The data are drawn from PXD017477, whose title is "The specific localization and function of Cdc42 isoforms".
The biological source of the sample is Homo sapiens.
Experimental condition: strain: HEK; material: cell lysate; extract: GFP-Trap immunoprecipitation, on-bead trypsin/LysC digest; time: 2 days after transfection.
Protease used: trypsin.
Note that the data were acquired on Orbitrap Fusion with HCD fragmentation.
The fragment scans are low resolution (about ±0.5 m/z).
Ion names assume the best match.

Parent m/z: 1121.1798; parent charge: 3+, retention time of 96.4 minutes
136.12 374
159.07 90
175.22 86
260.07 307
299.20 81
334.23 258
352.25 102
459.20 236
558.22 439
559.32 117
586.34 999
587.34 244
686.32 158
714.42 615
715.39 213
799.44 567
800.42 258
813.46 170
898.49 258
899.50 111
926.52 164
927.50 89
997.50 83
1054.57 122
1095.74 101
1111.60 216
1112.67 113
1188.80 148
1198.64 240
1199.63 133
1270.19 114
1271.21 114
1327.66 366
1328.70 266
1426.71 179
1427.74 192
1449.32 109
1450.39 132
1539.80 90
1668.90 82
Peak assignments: {"imm. Y": 136.12, "imm. W": 159.07, "b3-H2O": 334.23, "b3": 352.25, "y12++": 714.42, "y18++": 1095.74, "y20++": 1188.80, "y21++": 1270.19, "y12": 1427.74, "y24++": 1449.32, "b26++": 1539.80}
First choice: STYLGDWYSVNWMEDSDVEDLTKETLHK
Certainty: 0.90
Mods: none
Elemental formula: C149H217N35O52S
Monoisotopic mass: 3360.5133 Da
Precursor mass error: +1.3 ppm
Cleavages seen: 7 of 27
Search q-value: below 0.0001
Protein match: Legumain (LGMN, Q99538)
Residues: 226-253
Protein's organism: Homo sapiens